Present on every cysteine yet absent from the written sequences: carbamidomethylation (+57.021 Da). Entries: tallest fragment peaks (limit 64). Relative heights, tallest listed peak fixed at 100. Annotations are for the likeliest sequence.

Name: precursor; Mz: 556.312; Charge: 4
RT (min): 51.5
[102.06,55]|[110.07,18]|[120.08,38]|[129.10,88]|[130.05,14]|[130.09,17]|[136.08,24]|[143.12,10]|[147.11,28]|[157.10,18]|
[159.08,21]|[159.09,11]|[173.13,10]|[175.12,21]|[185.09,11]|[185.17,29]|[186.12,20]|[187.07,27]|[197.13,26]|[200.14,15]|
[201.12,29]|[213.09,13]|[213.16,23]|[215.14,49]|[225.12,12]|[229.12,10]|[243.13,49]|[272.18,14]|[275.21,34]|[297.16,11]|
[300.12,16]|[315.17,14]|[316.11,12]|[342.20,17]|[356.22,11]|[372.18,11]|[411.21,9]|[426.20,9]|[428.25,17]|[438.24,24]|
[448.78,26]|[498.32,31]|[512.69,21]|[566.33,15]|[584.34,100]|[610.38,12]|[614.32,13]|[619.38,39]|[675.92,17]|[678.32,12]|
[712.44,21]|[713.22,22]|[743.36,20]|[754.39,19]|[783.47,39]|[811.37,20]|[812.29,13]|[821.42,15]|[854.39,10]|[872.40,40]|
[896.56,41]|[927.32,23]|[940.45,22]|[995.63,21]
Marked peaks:
584.34  y5
129.10  y1-18
102.06  imm. E
896.56  y8
872.40  b8
619.38  y11^2
783.47  y7
275.21  y2
498.32  y9^2
147.11  y1
448.78  y8^2
438.24  int(KPPD)
712.44  y6
995.63  y9
743.36  b7
186.12  b2
675.92  y12^2
342.20  int(EIV)
428.25  b4
130.09  y1-17
566.33  y5-18
315.17  b3
614.32  b6
610.38  y11-18^2
316.11  int(EGE)
356.22  int(IEI)
297.16  b3-18
372.18  int(EIE)
854.39  b8-18
Proposed sequence: GKEIEGEEIEIVLAKPPDKK (very high)
Molecular formula: C99H168N24O33
Monoisotopic mass: 2221.2206 Da
Matched intensity: 54%
Backbone bonds with an ion: 14 of 19
From protein: Heterogeneous nuclear ribonucleoprotein R (HNRNPR, O43390)
Residues: 396-415
Taxon: Homo sapiens

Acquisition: Organism: Homo sapiens. Conditions of this sample: material: bladder tissue; method: LC-MS/MS, Q Exactive HF. Which fragmentation method? HCD.